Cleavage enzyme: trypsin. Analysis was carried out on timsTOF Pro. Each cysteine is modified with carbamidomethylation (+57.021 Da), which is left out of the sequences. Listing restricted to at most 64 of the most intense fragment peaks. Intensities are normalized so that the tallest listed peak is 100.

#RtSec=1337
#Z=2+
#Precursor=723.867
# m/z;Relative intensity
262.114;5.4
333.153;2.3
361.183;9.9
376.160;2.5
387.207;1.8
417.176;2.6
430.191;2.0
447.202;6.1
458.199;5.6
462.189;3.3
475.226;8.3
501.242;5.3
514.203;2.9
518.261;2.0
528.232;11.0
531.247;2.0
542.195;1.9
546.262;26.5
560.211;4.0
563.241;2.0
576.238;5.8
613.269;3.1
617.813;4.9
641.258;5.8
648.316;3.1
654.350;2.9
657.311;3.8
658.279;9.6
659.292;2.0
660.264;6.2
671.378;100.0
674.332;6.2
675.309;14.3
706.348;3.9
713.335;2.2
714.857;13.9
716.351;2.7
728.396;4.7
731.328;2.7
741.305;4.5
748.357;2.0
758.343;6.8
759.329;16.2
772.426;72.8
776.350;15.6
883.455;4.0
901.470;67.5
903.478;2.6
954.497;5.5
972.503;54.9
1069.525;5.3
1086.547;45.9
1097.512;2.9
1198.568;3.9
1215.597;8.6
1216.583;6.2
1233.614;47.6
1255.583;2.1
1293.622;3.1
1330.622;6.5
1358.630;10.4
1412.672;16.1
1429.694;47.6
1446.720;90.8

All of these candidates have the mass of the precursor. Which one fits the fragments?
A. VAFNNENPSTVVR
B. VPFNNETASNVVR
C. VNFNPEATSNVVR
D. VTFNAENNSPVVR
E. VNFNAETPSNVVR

E - VNFNAETPSNVVR.

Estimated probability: 99%
Fragment ions: y6 (671.378), y7 (772.426), y8 (901.470), y9 (972.503), y10 (1086.547), y11 (1233.614), y12 2+ (674.332), b3 (361.183), b4 (475.226), b5 (546.262), b6 (675.309), b7 (776.350), y6-NH3 (654.350), y8-H2O (883.455), y9-H2O (954.497), y10-NH3 (1069.525), y11-H2O (1215.597), y11-NH3 (1216.583), y12-NH3 (1330.622), b4-NH3 (458.199), b6-NH3 (658.279), b7-H2O (758.343), b7-NH3 (759.329), b12-NH3 (1255.583), a7 (748.357), p-H2O 2+ (714.857), p (1446.720), int(FNA) (333.153), int(NFN) (376.160)